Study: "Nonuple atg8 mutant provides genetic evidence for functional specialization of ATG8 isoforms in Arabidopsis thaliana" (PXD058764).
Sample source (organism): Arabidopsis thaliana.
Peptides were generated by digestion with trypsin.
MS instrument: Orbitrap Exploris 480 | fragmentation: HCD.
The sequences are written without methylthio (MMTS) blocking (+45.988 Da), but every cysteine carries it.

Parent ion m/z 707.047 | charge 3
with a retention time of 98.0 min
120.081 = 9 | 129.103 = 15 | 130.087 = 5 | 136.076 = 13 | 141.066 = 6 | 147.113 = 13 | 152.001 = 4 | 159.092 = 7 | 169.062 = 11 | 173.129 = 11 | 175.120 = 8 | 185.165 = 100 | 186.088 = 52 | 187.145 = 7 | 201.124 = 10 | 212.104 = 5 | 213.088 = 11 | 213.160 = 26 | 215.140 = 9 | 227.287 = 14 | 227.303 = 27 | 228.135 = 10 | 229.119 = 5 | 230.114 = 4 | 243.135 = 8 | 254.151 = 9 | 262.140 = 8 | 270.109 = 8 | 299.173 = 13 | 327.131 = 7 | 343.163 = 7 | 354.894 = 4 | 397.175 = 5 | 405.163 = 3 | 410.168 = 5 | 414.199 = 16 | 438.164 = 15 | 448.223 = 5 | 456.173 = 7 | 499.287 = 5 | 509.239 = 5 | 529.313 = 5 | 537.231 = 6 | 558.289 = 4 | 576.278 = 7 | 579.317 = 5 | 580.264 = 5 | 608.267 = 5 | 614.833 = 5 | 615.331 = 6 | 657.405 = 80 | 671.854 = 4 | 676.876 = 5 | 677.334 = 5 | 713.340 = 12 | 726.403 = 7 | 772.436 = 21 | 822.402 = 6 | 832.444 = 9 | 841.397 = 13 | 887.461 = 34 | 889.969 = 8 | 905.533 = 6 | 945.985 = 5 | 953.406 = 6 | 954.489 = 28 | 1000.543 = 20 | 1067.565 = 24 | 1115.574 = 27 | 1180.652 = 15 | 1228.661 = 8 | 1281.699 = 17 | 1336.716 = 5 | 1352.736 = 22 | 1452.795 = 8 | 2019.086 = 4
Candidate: VIEGGPDVATILLQHQWDK
Confidence in the match: 99%
Other candidates: none found
Modified residues: none
Chemical formula: C96H151N25O29
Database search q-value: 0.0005
Residues whose order the peaks leave open: V1-I2, E3-G5, P6-D7
Matched peaks: 185.17 a2, 954.49 y7, 213.16 b2, 1067.57 y8, 1352.74 y11, 772.44 b15^2, 1281.70 y10, 129.10 y1-18, 1180.65 y9, 841.40 y6, 147.11 y1, 713.34 y5, 832.44 y14^2, 262.14 y2, 270.11 internal GPD, 159.09 immonium W, 327.13 internal GGPD, 576.28 y4, 726.40 y12^2, 676.88 y11^2, 448.22 y3, 580.26 internal QHQW, 212.10 internal GGP, 130.09 y1-17